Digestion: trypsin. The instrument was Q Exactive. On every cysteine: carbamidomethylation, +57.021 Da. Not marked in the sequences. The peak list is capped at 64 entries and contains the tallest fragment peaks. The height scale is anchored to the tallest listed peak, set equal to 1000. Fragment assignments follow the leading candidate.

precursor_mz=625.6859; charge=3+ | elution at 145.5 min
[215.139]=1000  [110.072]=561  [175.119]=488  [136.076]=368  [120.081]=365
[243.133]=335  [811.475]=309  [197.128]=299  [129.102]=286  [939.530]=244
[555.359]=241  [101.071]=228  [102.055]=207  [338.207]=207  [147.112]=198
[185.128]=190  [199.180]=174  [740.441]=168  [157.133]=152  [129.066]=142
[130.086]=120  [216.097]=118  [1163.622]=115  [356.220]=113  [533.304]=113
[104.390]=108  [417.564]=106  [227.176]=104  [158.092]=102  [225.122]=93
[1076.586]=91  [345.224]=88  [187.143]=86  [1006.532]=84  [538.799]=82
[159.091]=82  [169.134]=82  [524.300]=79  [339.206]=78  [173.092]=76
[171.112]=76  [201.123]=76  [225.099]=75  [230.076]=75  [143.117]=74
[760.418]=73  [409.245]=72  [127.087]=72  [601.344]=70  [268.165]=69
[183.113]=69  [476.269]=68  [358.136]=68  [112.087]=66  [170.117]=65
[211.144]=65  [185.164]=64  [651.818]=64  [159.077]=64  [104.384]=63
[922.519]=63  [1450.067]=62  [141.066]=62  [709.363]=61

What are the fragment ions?
101.071 [immonium Q] | 102.055 [a1] | 110.072 [immonium H] | 112.087 [immonium R-NH3] | 129.066 [int(AG)] | 141.066 [int(AS-H2O)] | 143.117 [int(AV-CO)] | 157.133 [int(LA-CO)] | 158.092 [y1-NH3] | 159.077 [int(AS)] | 171.112 [int(AV)] | 173.092 [int(TA)] | 175.119 [y1] | 185.128 [int(LA)] | 199.180 [int(IL-CO)] | 211.144 [int(PL)] | 215.139 [a2] | 225.099 [int(SH)] | 225.122 [b2-H2O] | 227.176 [int(IL)] | 243.133 [b2] | 338.207 [b3-H2O] | 345.224 [y3] | 356.220 [b3] | 409.245 [b4-H2O] | 538.799 [y10 2+] | 555.359 [y5] | 709.363 [b14 2+] | 740.441 [y7] | 760.418 [y15 2+] | 811.475 [y8] | 922.519 [y9-NH3] | 939.530 [y9] | 1076.586 [y10] | 1163.622 [y11]

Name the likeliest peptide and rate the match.
EILALTASHQAGQPLAVR
Probability: 99%

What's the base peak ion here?
m/z 215.139 is labelled a2, which refers to the first 2 residues (EI), charge 1+, minus CO.

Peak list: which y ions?
y1, y3, y5, y7, y8, y9, y10, y11 and y15.

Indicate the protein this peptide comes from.
Aminopeptidase N (pepN, A0ABR4REB6), residues 603 to 620.